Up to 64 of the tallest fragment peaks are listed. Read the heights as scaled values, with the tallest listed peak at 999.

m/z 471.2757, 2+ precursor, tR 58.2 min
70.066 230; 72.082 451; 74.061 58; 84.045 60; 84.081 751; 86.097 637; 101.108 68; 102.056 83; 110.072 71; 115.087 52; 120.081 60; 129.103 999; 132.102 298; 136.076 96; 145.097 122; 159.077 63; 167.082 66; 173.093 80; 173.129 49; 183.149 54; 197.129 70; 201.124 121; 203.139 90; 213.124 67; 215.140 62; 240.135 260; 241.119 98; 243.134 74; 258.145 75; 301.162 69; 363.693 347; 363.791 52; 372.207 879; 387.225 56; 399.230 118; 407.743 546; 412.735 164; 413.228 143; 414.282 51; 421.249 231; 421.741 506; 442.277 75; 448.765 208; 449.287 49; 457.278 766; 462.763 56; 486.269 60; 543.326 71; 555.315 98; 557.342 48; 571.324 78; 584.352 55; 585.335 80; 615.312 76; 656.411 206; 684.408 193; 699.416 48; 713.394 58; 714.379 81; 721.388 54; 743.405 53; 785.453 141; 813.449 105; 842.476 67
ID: SLGAKGAAGPL, probability 80% or VGTQGKPAIA, probability 15%
Measured neutral mass: 940.537 Da
Explained peaks (best match): b5 = 457.278, imm(K-NH3) = 84.081, imm(L/I) = 86.097, y1 = 132.102, b3-H2O = 240.135, imm(P) = 70.066, y8 = 684.408, b2 = 201.124, b7 = 585.335, b3 = 258.145, imm(K) = 101.108, b9 = 713.394, precursor-NH3++ = 462.763, a2 = 173.129, a7 = 557.342

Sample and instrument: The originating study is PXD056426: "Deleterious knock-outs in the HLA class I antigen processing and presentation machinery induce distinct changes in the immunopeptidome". This sample is of Homo sapiens origin. Protease: none. The instrument was Q Exactive HF, and the fragmentation method was HCD.